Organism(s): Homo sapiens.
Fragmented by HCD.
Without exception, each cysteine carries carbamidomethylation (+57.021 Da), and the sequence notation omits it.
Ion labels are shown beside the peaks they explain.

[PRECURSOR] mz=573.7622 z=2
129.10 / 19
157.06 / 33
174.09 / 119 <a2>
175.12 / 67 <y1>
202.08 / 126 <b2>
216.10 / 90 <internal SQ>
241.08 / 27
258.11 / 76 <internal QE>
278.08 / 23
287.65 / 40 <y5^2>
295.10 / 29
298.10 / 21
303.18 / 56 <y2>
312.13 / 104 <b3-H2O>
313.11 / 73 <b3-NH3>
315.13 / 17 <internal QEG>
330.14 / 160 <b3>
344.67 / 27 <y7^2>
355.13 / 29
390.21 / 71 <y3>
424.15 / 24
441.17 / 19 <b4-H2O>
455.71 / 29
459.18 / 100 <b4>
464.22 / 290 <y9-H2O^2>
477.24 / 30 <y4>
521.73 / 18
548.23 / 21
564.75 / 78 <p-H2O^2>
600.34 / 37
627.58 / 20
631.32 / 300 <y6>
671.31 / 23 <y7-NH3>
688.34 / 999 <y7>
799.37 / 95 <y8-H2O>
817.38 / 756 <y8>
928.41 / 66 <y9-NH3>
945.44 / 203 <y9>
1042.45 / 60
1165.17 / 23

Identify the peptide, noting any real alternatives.
NSQEGGPSSQR
ID confidence: 0.99

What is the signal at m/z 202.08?
The peak at m/z 202.08 is assigned to b2, which represents the first 2 residues (NS), charge 1+.